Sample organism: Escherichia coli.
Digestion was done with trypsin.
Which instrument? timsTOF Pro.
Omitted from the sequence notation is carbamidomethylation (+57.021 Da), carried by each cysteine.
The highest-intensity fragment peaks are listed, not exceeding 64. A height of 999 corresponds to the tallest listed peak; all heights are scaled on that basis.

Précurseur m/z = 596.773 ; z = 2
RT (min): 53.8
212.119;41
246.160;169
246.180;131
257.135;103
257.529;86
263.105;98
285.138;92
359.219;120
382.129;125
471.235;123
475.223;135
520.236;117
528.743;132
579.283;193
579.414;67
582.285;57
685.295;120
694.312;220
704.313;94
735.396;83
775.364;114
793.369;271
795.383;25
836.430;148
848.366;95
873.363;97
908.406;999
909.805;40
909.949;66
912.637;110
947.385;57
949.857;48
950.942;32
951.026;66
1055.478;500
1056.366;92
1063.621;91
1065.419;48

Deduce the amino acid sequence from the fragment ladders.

A neutral mass of 1191.531 Da follows from the precursor at m/z 596.773 with charge 2+.

Here is the y series, read from the C-terminus and starting from water plus a proton (19.018):
y2 246.160: +227.142 = a mass that would fit A + R, or L/I + N, or Q + V
y(n) 579.283: +333.123 = a mass that would fit M(+15.99) + W
y(n) 694.312: +115.029 = D
y(n) 793.369: +99.057 = V
y(n) 908.406: +115.037 = D
y(n) 1055.478: +147.072 = F
From: last y ion; to: whole peptide (MH+); difference: 137.06 = H

b series, read from the N-terminus, starting from a proton (1.007):
b2 285.138: +284.131 = a mass that would fit F + H
b(n) 685.295: +400.157 = residues not identified by this step
b(n) 947.385: +262.090 = a mass that would fit D + F, or M + M
Taking water and the last b ion from MH+ leaves 227.14 = a mass that would fit A + R, or L/I + N, or Q + V

From b 685.295, y 579.283 and the neutral mass: 71.03 = A

These steps get as far as HFDVDA(262.090 Da)(227.142 Da), leaving the gaps open.

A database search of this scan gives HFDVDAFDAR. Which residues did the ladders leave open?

FD weighs 262.095, for the gap of 262.090.
AR weighs 227.138, for the gap of 227.142.
Peptide mass: 1191.531 Da (calculated).

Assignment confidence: almost certain, 99%
What each peak is: 246.16 (y2); 257.14 (a2); 285.14 (b2); 579.28 (y5); 685.30 (b6); 694.31 (y6); 775.36 (y7-H2O); 793.37 (y7); 908.41 (y8); 947.39 (b8); 1055.48 (y9)